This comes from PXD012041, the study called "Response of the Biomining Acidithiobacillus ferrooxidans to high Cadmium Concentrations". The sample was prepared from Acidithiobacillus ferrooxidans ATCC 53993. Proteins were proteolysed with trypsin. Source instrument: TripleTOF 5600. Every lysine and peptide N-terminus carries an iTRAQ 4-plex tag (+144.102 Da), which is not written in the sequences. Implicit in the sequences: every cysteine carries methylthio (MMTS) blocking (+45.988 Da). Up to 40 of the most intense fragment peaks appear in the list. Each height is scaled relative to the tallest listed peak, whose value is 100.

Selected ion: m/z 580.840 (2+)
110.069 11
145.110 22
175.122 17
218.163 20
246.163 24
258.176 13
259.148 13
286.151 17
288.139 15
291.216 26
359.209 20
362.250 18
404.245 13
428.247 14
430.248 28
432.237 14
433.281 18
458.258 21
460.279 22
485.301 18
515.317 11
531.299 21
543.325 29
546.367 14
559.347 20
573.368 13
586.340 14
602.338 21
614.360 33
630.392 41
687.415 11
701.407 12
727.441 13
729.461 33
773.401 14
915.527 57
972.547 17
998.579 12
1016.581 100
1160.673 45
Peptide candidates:
  TWVAVALTR - almost certain
Chemical formula: C51[13C]3H89N14[15N]O13
Theoretical neutral mass: 1159.6835 Da
Share of listed intensity explained: 35%
Backbone bonds with an ion: 6 of 8
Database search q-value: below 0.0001
Species: Acidithiobacillus ferrooxidans
Assigned peaks: 145.110 is cleaved tag, 175.122 is y1, 218.163 is a1, 404.245 is a2, 432.237 is b2, 460.279 is y4, 531.299 is b3, 559.347 is y5, 602.338 is b4, 630.392 is y6, 701.407 is b5, 729.461 is y7, 915.527 is y8